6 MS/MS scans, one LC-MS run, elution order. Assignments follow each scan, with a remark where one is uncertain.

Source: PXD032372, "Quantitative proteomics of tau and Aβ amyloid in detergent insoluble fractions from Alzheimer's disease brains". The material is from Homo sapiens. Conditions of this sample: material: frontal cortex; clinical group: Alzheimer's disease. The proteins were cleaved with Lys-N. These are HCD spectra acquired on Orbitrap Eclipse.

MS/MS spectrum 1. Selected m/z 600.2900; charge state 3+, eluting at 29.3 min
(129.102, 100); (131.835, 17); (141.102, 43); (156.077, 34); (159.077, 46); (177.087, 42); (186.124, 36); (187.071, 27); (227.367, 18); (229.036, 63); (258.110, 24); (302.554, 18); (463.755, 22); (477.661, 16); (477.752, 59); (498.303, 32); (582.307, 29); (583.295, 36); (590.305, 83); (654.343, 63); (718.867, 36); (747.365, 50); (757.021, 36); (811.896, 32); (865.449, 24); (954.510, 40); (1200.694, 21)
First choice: K(cam)EDLRPSAPQQEGEAS
Conf.: very low, 10%
Other candidates: KED(cam)LRPSAPQQEGEAS, very low, 10%; KE(cam)DLRPSAPQQEGEAS, very low, 10%; (cam)-KEDLRPSAPQQEGEAS, very low, 5%
Positional isomers that this scan does not fully resolve.
Peaks accounted for (best match):
(129.102, 100) <?>; (131.835, 17) <?>; (141.102, 43) <?>; (156.077, 34) <?>; (159.077, 46) <y(2)-H2O>; (177.087, 42) <y(2)>; (186.124, 36) <?>; (187.071, 27) <int(EG)>; (227.367, 18) <?>; (229.036, 63) <?>; (258.110, 24) <int(QE)>; (302.554, 18) <?>; (463.755, 22) <?>; (477.661, 16) <?>; (477.752, 59) <b(8)^2>; (498.303, 32) <?>; (582.307, 29) <?>; (583.295, 36) <?>; (590.305, 83) <b(10)^2>; (654.343, 63) <b(11)^2>; (718.867, 36) <b(12)^2>; (747.365, 50) <b(13)^2>; (757.021, 36) <?>; (811.896, 32) <b(14)^2>; (865.449, 24) <b(7)-H2O>; (954.510, 40) <b(8)>; (1200.694, 21) <?>

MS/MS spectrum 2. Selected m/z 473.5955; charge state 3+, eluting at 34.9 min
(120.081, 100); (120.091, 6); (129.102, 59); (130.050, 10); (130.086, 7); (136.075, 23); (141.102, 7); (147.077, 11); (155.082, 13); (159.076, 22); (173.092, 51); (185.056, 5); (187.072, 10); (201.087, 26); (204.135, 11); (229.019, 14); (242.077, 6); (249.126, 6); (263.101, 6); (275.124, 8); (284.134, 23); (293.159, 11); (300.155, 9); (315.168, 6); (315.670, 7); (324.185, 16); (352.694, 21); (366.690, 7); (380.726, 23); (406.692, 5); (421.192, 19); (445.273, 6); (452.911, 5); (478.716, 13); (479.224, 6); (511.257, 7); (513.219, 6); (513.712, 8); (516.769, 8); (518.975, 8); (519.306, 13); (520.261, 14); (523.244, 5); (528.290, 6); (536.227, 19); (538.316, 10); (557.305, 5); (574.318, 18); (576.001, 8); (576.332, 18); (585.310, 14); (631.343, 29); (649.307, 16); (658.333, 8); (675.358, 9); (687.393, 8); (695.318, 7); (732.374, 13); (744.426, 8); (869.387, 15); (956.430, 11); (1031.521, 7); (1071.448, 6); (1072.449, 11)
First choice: KRNEFLGELQK(cam)
Conf.: medium, 75%
Peaks accounted for:
(120.081, 100) <immonium F>; (120.091, 6) <?>; (129.102, 59) <?>; (130.050, 10) <?>; (130.086, 7) <?>; (136.075, 23) <?>; (141.102, 7) <?>; (147.077, 11) <?>; (155.082, 13) <?>; (159.076, 22) <?>; (173.092, 51) <?>; (185.056, 5) <?>; (187.072, 10) <?>; (201.087, 26) <?>; (204.135, 11) <y(1)>; (229.019, 14) <?>; (242.077, 6) <?>; (249.126, 6) <?>; (263.101, 6) <?>; (275.124, 8) <?>; (284.134, 23) <?>; (293.159, 11) <?>; (300.155, 9) <int(LGE)>; (315.168, 6) <y(2)-NH3>; (315.670, 7) <?>; (324.185, 16) <?>; (352.694, 21) <?>; (366.690, 7) <?>; (380.726, 23) <?>; (406.692, 5) <?>; (421.192, 19) <?>; (445.273, 6) <y(3)>; (452.911, 5) <?>; (478.716, 13) <?>; (479.224, 6) <?>; (511.257, 7) <?>; (513.219, 6) <?>; (513.712, 8) <?>; (516.769, 8) <?>; (518.975, 8) <?>; (519.306, 13) <?>; (520.261, 14) <?>; (523.244, 5) <?>; (528.290, 6) <b(4)>; (536.227, 19) <?>; (538.316, 10) <?>; (557.305, 5) <?>; (574.318, 18) <y(4)>; (576.001, 8) <?>; (576.332, 18) <?>; (585.310, 14) <?>; (631.343, 29) <y(5)>; (649.307, 16) <?>; (658.333, 8) <b(5)-NH3>; (675.358, 9) <b(5)>; (687.393, 8) <?>; (695.318, 7) <?>; (732.374, 13) <?>; (744.426, 8) <y(6)>; (869.387, 15) <?>; (956.430, 11) <?>; (1031.521, 7) <?>; (1071.448, 6) <?>; (1072.449, 11) <?>

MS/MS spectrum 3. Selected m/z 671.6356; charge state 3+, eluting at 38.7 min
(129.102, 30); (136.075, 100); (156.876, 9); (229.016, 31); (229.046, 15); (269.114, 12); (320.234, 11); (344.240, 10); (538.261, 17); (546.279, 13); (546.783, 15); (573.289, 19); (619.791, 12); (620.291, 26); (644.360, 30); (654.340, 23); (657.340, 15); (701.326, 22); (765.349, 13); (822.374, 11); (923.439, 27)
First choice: KC(cam)HAGHLN(deam)GVYYQGGTYS
Conf.: medium, 75%
Peaks accounted for:
(129.102, 30) <?>; (136.075, 100) <immonium Y>; (156.876, 9) <?>; (229.016, 31) <?>; (229.046, 15) <?>; (269.114, 12) <y(2)>; (320.234, 11) <?>; (344.240, 10) <?>; (538.261, 17) <b(10)^2>; (546.279, 13) <?>; (546.783, 15) <?>; (573.289, 19) <?>; (619.791, 12) <b(11)^2>; (620.291, 26) <?>; (644.360, 30) <?>; (654.340, 23) <?>; (657.340, 15) <?>; (701.326, 22) <b(12)^2>; (765.349, 13) <b(13)^2>; (822.374, 11) <b(15)^2>; (923.439, 27) <?>

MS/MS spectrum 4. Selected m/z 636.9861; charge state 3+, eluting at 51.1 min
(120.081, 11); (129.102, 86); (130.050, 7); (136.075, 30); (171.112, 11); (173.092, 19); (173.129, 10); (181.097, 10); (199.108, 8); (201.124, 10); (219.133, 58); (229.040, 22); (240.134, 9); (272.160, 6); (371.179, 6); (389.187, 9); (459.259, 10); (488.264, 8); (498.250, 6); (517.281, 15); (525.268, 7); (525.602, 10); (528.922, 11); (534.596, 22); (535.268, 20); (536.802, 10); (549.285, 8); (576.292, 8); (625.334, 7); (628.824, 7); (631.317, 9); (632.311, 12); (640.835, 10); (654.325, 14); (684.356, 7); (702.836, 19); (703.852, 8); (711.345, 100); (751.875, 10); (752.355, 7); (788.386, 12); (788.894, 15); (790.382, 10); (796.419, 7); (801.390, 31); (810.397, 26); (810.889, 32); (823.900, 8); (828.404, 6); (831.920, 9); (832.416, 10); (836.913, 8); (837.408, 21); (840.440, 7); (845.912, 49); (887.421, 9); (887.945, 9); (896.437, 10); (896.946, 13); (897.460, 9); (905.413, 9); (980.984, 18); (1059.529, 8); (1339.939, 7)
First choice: KEMKN(deam)GLSRDFNPTATV
Conf.: fairly high, 90%
Monoisotopic mass: 1907.9411 Da
Precursor error: -2.4 ppm
Matched intensity: 51%
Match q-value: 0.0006
Protein match: Hexokinase-1 (HK1, P19367)
Taxon: Homo sapiens
Peaks accounted for:
(120.081, 11) <immonium F>; (129.102, 86) <?>; (130.050, 7) <?>; (136.075, 30) <?>; (171.112, 11) <int(GL)>; (173.092, 19) <int(TA)>; (173.129, 10) <?>; (181.097, 10) <int(PT-H2O)>; (199.108, 8) <int(PT)>; (201.124, 10) <y(2)-H2O>; (219.133, 58) <y(2)>; (229.040, 22) <?>; (240.134, 9) <b(2)-H2O>; (272.160, 6) <y(3)-H2O>; (371.179, 6) <b(3)-H2O>; (389.187, 9) <b(3)>; (459.259, 10) <?>; (488.264, 8) <y(5)>; (498.250, 6) <?>; (517.281, 15) <b(4)>; (525.268, 7) <?>; (525.602, 10) <?>; (528.922, 11) <?>; (534.596, 22) <?>; (535.268, 20) <?>; (536.802, 10) <?>; (549.285, 8) <?>; (576.292, 8) <?>; (625.334, 7) <?>; (628.824, 7) <?>; (631.317, 9) <precursor-NH3^3>; (632.311, 12) <b(5)>; (640.835, 10) <?>; (654.325, 14) <b(11)^2>; (684.356, 7) <?>; (702.836, 19) <b(12)-NH3^2>; (703.852, 8) <?>; (711.345, 100) <b(12)^2>; (751.875, 10) <y(14)-H2O^2>; (752.355, 7) <?>; (788.386, 12) <?>; (788.894, 15) <?>; (790.382, 10) <?>; (796.419, 7) <?>; (801.390, 31) <b(14)-H2O^2>; (810.397, 26) <b(14)^2>; (810.889, 32) <?>; (823.900, 8) <?>; (828.404, 6) <?>; (831.920, 9) <?>; (832.416, 10) <?>; (836.913, 8) <b(15)-H2O^2>; (837.408, 21) <b(15)-NH3^2>; (840.440, 7) <?>; (845.912, 49) <b(15)^2>; (887.421, 9) <b(16)-H2O^2>; (887.945, 9) <?>; (896.437, 10) <b(16)^2>; (896.946, 13) <b(16)^2 iso1>; (897.460, 9) <?>; (905.413, 9) <?>; (980.984, 18) <?>; (1059.529, 8) <?>; (1339.939, 7) <?>

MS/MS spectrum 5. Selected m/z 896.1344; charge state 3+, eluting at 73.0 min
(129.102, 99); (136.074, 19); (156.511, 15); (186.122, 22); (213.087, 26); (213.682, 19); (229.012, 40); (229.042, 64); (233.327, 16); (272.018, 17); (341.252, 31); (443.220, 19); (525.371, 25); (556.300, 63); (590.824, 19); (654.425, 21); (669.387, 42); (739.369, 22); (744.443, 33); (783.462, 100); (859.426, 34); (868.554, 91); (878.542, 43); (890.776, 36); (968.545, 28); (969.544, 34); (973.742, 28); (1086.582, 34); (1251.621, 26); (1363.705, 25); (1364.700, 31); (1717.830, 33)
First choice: KVIAINVDDPDAANYNDINDVKRL at M+1
Conf.: fairly high, 90%
Monoisotopic mass: 2684.3770 Da
Matched intensity: 30%
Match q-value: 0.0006
Protein match: Inorganic pyrophosphatase (PPA1, Q15181)
Taxon: Homo sapiens
Peaks accounted for:
(129.102, 99) <?>; (136.074, 19) <immonium Y>; (156.511, 15) <?>; (186.122, 22) <?>; (213.087, 26) <?>; (213.682, 19) <?>; (229.012, 40) <?>; (229.042, 64) <?>; (233.327, 16) <?>; (272.018, 17) <?>; (341.252, 31) <b(3)>; (443.220, 19) <?>; (525.371, 25) <b(5)>; (556.300, 63) <?>; (590.824, 19) <b(11)^2>; (654.425, 21) <?>; (669.387, 42) <?>; (739.369, 22) <?>; (744.443, 33) <y(6)>; (783.462, 100) <?>; (859.426, 34) <y(15)^2>; (868.554, 91) <?>; (878.542, 43) <?>; (890.776, 36) <?>; (968.545, 28) <b(9)>; (969.544, 34) <b(9) iso1>; (973.742, 28) <?>; (1086.582, 34) <y(9)>; (1251.621, 26) <?>; (1363.705, 25) <y(11)>; (1364.700, 31) <y(11) iso1>; (1717.830, 33) <y(15)>

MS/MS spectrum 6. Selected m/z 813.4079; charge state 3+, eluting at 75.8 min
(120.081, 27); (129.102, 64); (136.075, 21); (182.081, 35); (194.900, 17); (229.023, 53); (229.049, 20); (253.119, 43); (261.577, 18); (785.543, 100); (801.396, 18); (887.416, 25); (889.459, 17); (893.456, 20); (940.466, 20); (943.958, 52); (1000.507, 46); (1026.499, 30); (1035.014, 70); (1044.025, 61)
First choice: KSVTEQGAELSN(deam)EERNLLSVAY
Conf.: low, 45%
Other candidates: KSVTEQGAELSNEERN(deam)LLSVAY, very low, 35%
Positional isomers that this scan does not fully resolve.
Peaks accounted for (best match):
(120.081, 27) <?>; (129.102, 64) <?>; (136.075, 21) <immonium Y>; (182.081, 35) <y(1)>; (194.900, 17) <?>; (229.023, 53) <?>; (229.049, 20) <?>; (253.119, 43) <y(2)>; (261.577, 18) <?>; (785.543, 100) <?>; (801.396, 18) <b(8)>; (887.416, 25) <b(16)^2>; (889.459, 17) <?>; (893.456, 20) <?>; (940.466, 20) <?>; (943.958, 52) <b(17)^2>; (1000.507, 46) <b(18)^2>; (1026.499, 30) <b(10)-NH3>; (1035.014, 70) <b(19)-H2O^2>; (1044.025, 61) <b(19)^2>